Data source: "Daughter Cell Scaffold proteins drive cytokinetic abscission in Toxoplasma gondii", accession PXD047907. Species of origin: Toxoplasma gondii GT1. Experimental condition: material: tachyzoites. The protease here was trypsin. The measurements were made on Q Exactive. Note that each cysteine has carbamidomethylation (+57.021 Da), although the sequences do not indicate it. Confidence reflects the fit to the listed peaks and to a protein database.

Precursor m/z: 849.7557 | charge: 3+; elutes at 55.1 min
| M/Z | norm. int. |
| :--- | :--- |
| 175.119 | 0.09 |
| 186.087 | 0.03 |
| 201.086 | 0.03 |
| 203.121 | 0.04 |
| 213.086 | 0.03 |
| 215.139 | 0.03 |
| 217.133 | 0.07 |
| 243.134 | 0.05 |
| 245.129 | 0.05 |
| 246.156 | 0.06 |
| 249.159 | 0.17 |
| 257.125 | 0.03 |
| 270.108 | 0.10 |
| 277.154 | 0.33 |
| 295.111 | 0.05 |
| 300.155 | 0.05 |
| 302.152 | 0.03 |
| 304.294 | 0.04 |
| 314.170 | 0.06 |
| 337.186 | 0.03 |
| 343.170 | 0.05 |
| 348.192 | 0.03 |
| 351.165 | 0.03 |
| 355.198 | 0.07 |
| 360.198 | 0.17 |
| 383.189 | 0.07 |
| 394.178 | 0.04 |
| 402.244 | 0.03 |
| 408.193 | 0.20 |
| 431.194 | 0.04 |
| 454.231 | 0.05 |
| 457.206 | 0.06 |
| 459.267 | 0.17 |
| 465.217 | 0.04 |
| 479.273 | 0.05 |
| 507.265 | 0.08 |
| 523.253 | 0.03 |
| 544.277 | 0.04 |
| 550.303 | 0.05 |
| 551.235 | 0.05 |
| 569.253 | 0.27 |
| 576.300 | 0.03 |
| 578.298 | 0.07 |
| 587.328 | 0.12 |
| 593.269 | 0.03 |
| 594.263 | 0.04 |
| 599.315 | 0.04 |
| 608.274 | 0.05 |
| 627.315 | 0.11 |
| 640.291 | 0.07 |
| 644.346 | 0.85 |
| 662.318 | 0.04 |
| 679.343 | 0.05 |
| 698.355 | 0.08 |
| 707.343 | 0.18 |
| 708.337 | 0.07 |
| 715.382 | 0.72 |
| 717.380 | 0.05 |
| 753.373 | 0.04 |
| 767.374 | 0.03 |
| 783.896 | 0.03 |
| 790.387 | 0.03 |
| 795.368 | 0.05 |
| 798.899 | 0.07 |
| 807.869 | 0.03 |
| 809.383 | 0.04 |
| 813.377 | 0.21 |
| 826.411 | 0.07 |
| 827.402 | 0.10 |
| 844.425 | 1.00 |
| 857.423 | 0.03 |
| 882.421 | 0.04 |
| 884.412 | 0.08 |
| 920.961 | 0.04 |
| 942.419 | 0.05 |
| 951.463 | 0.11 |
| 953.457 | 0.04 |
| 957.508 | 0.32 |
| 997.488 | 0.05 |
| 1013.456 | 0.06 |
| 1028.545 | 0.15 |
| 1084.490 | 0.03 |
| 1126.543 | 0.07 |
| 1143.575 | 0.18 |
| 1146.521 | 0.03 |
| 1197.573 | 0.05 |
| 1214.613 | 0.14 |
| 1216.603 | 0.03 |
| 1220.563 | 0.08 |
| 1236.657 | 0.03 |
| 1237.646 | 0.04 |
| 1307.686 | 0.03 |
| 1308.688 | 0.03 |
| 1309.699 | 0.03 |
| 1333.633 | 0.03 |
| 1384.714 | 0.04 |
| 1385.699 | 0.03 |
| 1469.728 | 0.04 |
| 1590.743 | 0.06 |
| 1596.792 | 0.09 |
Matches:
#1 LYMVAEPFPDGLADAIEAGQVNAR [very high]
Formula: C113H175N29O36S
Theoretical neutral mass: 2546.2475 Da
Mass error: -0.9 ppm
Explained intensity: 79%
Bonds covered: 20 of 23
Protein's organism: Toxoplasma gondii
Stretches of unproven order: L1-Y2, P7-F8, P9-D10
Peak annotations: 844.425 is y8; 644.346 is y6; 715.382 is y7; 277.154 is b2; 957.508 is y9; 569.253 is internal PDGLAD; 408.193 is b3; 1143.575 is y11; 707.343 is b6; 360.198 is y3; 459.267 is y4; 249.159 is a2; 1028.545 is y10; 1214.613 is y12; 587.328 is y5; 627.315 is y6-17; 951.463 is b8; 270.108 is internal PDG; 827.402 is y8-17; 1596.792 is y16; 175.119 is y1; 1220.563 is b11; 507.265 is b4; 698.355 is y7-17; 383.189 is internal PDGL; 798.899 is y16(2+); 578.298 is b5; 1126.543 is y11-17; 217.133 is internal PF-28; 826.411 is y8-18; 246.156 is y2; 314.170 is internal AIE; 457.206 is internal PFPD; 1590.743 is b15; 343.170 is y3-17; 1197.573 is y12-17; 454.231 is internal PDGLA; 679.343 is a6; 300.155 is internal VAE; 245.129 is internal PF; 243.134 is internal IE; 295.111 is internal YM; 550.303 is a5; 465.217 is internal YMVA; 431.194 is internal MVAE; 1384.714 is y14; 920.961 is y18(2+); 394.178 is internal YMV; 213.086 is internal PD; 302.152 is internal MVA; 186.087 is internal GQ; 257.125 is internal AGQ; 215.139 is internal IE-28; 201.086 is internal AE; 790.387 is y16-17(2+)